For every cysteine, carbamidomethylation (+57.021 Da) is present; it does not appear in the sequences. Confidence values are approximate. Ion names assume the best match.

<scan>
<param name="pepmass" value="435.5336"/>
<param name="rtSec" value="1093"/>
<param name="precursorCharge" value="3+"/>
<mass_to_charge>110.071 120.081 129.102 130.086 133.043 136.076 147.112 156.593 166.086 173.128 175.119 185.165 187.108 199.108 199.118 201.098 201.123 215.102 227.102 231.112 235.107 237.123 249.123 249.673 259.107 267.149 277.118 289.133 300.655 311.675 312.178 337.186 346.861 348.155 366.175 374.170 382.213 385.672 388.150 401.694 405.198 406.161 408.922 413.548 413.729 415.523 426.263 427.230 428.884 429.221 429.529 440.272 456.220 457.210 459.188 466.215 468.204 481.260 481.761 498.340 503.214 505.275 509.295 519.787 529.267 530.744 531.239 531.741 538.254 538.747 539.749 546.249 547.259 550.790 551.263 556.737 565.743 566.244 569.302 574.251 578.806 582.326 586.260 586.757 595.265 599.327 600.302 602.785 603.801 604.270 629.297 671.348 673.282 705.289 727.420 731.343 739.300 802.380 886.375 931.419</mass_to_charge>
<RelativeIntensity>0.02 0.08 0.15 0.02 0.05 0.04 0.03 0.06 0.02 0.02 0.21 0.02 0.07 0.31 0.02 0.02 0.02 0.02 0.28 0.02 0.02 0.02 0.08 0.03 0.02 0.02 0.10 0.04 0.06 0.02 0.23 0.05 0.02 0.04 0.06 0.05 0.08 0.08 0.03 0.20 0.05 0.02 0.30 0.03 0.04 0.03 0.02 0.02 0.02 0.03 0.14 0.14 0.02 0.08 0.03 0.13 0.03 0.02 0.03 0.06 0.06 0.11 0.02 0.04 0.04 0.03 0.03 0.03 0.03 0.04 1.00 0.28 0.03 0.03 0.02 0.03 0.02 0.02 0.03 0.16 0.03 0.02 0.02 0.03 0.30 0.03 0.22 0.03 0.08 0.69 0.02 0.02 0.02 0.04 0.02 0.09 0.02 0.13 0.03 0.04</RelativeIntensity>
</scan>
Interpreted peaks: 175.12 y1; 312.18 y2; 156.59 y2(2+); 440.27 y3; 600.30 y4; 300.66 y4(2+); 731.34 y5; 366.18 y5(2+); 802.38 y6; 401.69 y6(2+); 931.42 y7; 466.22 y7(2+); 539.75 y8(2+); 604.27 y9(2+); 227.10 b2; 374.17 b3; 503.21 b4; 574.25 b5; 705.29 b6; 565.74 b9(2+); 457.21 y7-18(2+); 530.74 y8-18(2+); 531.24 y8-17(2+); 595.27 y9-18(2+); 556.74 b9-18(2+); 199.11 a2; 429.53 prec-18(3+); 249.12 int(EF-28); 259.11 int(EF-18); 277.12 int(EF); 289.13 int(CK); 348.16 int(FEA); 388.15 int(EFE-18); 406.16 int(EFE); 110.07 Imm-H; 120.08 Imm-F; 133.04 Imm-C(cam); 531.74 y8-17(2+)+i; 566.24 b9(2+)+i
Call: PEFEAMCKHR (confident)
PTMs: only the fixed ones; Elemental formula: C55H85N17O16S2; Monoisotopic mass: 1303.5802 Da; Matched intensity: 68%; Cleavages seen: 9 of 9; Precursor neutral mass: 1303.579 Da

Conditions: Fragmentation by HCD. Origin: chemical peptide synthesis.